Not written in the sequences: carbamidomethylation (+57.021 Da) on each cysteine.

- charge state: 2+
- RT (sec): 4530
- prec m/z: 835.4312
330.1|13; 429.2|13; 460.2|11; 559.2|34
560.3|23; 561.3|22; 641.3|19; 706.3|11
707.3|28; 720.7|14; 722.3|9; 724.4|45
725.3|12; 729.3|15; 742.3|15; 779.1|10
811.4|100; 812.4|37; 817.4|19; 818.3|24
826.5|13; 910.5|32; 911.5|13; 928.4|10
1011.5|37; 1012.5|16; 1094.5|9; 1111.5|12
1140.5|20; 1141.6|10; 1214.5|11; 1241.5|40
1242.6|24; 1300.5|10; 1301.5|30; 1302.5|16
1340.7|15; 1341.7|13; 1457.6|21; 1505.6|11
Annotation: {"460.2": "y4", "561.3": "y5 +T", "724.4": "y6 +Y", "811.4": "y7 +S", "910.5": "y8 +V", "1011.5": "y9 +T", "1140.5": "y10 +E", "1241.5": "y11 +T", "1340.7": "y12 +V", "720.7": "y13++ +V", "330.1": "b3 +TEV", "429.2": "b4 +V", "706.3": "y6-H2O", "707.3": "y6-NH3", "641.3": "b6-H2O", "742.3": "b7-H2O", "928.4": "b9-H2O", "1505.6": "b14-H2O", "826.5": "p-H2O++", "725.3": "y6 isotope", "812.4": "y7 isotope", "911.5": "y8 isotope", "1012.5": "y9 isotope", "1141.6": "y10 isotope", "1242.6": "y11 isotope", "1341.7": "y12 isotope"}
Possible identities:
  TEVVTETVSYTDVVK [high]
Modified residues: none
Calculated monoisotopic mass: 1668.8458 Da
Precursor error: +1.2 ppm
Intensity explained: 71%
Bonds covered: 10 of 14
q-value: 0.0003
Protein match: Spore coat protein E (HNR31_003393, A0A7V9Z9J1)
Location: 74-88

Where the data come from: Taxon: Thermaerobacillus caldiproteolyticus. Conditions of this sample: strain: 1A02591; material: culture supernatant (secretome); medium: casein medium (0.3% casein, 0.2% yeast extract, artificial seawater, pH 7.5); time: 12 h growth at 55°C; extract: TCA/acetone precipitated proteins, trypsin digest; genome: JAEILW000000000. Protease: trypsin. How were the spectra acquired? On LTQ Orbitrap Elite, using CID. Expect fragment mass errors of up to 0.5 m/z.